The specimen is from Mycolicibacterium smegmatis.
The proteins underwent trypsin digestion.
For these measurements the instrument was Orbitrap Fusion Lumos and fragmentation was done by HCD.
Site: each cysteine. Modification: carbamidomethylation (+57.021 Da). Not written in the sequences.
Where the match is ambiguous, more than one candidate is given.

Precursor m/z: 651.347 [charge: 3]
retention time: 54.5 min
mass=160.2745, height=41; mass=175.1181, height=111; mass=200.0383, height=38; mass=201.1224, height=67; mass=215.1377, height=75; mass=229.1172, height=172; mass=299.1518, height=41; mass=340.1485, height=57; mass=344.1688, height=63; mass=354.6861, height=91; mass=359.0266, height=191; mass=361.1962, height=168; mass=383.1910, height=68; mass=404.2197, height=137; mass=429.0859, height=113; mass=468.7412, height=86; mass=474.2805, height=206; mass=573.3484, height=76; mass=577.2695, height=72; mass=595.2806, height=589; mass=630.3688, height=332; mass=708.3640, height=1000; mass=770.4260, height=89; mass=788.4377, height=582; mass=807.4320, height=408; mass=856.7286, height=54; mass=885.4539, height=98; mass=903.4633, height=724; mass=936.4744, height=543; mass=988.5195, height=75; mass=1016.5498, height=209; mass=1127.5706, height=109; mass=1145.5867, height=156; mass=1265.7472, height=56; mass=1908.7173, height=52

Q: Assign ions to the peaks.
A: {"y1 +R": 175.1181, "y2 +W": 361.1962, "y3 +L": 474.2805, "y4 +V": 573.3484, "y5 +G": 630.3688, "y7 +GT": 788.4377, "y8 +D": 903.4633, "y9 +I": 1016.5498, "y10 +E": 1145.5867, "b6": 595.2806, "b7 +I": 708.3640, "b7++": 354.6861, "b8 +V": 807.4320, "b8++": 404.2197, "b9 +E": 936.4744, "b9++": 468.7412, "y2-NH3": 344.1688, "y7-H2O": 770.4260, "y8-H2O": 885.4539, "y10-H2O": 1127.5706, "b6-H2O": 577.2695, "int. IS": 201.1224, "int. VE": 229.1172}

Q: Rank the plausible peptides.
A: HGISAEIVEIDGTGVLWR
Probability correct: 99%

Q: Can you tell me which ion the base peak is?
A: Ion b7 is the peak at m/z 708.3640: the first 7 residues (HGISAEI), charge 1+.

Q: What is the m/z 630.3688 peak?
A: The peak at m/z 630.3688 belongs to y5, i.e. the last 5 residues (GVLWR), charge 1+.

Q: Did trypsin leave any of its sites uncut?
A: There are none.

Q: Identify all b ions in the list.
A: b6, b7, b8 and b9.